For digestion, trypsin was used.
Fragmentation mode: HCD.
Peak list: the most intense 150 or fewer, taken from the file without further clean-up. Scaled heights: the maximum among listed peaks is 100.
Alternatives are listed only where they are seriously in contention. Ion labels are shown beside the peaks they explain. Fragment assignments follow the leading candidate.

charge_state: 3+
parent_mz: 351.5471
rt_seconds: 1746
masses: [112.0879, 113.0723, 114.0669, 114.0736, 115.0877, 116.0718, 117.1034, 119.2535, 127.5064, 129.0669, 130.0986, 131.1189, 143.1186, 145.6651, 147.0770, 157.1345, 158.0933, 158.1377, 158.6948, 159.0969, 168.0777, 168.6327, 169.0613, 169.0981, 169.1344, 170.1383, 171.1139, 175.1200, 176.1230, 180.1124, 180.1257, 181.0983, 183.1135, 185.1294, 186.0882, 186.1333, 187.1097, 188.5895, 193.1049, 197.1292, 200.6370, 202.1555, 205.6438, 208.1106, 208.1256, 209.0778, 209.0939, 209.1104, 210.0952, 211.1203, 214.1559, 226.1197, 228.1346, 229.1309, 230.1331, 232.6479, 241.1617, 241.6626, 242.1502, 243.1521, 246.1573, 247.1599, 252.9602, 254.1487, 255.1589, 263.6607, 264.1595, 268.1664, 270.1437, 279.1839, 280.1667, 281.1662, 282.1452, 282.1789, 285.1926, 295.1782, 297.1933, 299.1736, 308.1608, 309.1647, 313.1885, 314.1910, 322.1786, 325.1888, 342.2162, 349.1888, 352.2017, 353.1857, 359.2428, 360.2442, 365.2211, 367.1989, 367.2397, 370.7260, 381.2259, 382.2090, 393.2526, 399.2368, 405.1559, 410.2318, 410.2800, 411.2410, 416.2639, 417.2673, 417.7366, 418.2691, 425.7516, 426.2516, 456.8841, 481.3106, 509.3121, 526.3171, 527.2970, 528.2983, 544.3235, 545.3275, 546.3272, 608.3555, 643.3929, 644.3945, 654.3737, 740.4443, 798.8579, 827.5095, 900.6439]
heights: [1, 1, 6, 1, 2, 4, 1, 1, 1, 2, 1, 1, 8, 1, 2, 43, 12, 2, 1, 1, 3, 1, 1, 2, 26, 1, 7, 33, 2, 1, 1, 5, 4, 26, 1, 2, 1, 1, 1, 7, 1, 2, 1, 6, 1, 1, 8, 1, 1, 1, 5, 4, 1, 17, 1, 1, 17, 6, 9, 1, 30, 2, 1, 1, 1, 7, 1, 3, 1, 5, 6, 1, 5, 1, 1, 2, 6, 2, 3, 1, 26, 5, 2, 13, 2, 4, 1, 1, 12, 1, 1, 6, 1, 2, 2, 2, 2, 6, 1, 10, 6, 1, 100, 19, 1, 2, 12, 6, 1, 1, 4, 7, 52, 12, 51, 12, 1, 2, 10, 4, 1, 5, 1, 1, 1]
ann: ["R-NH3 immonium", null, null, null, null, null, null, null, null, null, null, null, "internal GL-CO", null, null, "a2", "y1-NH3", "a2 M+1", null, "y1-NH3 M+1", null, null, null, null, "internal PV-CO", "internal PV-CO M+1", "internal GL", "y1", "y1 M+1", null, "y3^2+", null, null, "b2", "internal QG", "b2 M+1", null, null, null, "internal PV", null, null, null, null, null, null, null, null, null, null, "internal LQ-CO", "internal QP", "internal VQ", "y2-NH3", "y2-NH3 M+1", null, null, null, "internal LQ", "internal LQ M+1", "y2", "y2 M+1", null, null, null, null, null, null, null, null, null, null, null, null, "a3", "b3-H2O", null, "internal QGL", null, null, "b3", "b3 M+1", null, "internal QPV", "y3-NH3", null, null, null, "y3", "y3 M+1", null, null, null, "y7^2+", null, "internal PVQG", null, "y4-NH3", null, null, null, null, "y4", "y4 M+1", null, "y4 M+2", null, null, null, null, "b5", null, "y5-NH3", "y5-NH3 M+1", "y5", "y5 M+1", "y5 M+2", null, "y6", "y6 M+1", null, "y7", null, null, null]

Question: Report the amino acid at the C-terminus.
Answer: Arginine [R].

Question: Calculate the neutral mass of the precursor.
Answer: The calculation (m/z − 1.00728) × 3 returns 1051.619 Da.

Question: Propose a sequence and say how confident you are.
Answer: ALQPVQGLAR (0.99)

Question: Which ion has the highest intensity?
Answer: Peak at m/z 416.2639, assigned y4: the last 4 residues (GLAR), charge 1+.

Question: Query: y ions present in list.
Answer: y1, y2, y3, y4, y5, y6 and y7.